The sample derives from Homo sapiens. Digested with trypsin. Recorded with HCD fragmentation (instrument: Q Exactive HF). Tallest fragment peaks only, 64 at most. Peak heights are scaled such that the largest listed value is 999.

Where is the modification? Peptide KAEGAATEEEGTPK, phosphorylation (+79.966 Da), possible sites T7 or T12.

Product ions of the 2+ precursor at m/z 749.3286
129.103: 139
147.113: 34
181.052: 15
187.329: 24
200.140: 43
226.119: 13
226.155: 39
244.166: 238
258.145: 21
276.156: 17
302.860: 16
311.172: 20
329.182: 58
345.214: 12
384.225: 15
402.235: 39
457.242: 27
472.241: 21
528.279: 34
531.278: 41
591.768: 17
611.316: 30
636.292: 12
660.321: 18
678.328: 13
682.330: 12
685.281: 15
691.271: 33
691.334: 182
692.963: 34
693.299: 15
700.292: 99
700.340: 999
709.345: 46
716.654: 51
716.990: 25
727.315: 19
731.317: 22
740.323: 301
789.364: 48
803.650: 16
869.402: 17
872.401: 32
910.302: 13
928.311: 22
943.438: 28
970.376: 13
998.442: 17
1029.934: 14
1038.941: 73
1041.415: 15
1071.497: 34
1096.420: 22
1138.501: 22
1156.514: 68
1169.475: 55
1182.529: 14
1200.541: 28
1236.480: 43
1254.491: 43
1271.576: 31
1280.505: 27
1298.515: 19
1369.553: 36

y4 at 402.235, y5 at 531.278 and y7 at 789.364 can be explained by T7 but not by T12. T7 is the modified position, so the peptide reads KAEGAAT(ph)EEEGTPK.

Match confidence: 99%
Assignments: 147.113 [y1] | 244.166 [y2] | 345.214 [y3] | 402.235 [y4] | 531.278 [y5] | 660.321 [y6] | 789.364 [y7] | 970.376 [y8] | 1041.415 [y9] | 1169.475 [y11] | 1298.515 [y12] | 1369.553 [y13] | 685.281 [y13²⁺] | 200.140 [b2] | 329.182 [b3] | 457.242 [b5] | 528.279 [b6] | 1096.420 [b10] | 1254.491 [b12] | 129.103 [y1-H2O] | 226.155 [y2-H2O] | 384.225 [y4-H2O] | 872.401 [y8-H3PO4] | 943.438 [y9-H3PO4] | 1071.497 [y11-H3PO4] | 1200.541 [y12-H3PO4] | 1280.505 [y12-H2O] | 1271.576 [y13-H3PO4] | 636.292 [y13-H3PO4²⁺] | 311.172 [b3-H2O] | 611.316 [b7-H3PO4] | 869.402 [b9-H3PO4] | 998.442 [b10-H3PO4] | 1156.514 [b12-H3PO4] | 1236.480 [b12-H2O] | 700.340 [p-H3PO4²⁺] | 740.323 [p-H2O²⁺]